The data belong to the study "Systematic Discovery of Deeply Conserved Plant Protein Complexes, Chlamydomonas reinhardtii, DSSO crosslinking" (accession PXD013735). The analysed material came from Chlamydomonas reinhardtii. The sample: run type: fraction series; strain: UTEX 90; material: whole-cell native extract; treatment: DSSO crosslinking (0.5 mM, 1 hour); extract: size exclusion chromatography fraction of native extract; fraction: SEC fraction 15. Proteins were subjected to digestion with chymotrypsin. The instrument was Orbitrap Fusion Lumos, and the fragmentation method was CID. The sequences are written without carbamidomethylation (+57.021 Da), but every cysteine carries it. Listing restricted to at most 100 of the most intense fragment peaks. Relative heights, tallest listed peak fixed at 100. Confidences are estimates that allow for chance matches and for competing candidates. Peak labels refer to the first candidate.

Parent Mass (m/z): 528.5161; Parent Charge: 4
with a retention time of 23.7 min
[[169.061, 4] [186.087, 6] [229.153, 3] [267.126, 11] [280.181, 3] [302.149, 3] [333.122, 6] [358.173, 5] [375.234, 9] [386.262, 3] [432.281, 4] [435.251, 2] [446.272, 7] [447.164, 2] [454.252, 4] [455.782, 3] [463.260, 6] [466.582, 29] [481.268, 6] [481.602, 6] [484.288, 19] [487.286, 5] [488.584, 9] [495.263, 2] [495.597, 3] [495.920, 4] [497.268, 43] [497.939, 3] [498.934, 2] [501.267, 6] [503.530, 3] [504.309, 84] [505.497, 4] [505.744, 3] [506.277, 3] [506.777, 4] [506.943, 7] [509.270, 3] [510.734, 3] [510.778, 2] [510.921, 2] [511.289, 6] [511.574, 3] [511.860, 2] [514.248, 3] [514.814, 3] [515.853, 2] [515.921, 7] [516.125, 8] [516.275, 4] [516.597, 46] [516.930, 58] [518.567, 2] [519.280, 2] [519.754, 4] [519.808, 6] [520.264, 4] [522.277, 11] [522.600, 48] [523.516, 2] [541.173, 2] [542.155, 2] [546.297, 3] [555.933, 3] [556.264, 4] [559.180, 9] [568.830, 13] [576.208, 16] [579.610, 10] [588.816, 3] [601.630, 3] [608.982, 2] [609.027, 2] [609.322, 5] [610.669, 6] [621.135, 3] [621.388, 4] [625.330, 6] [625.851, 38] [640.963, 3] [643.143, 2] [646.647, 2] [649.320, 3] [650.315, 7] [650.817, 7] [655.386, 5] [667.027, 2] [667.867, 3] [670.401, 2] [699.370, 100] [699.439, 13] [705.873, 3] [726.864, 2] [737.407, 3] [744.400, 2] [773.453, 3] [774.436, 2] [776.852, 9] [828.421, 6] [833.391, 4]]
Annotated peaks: none
Best hit: not identified
Measured neutral mass: 2110.035 Da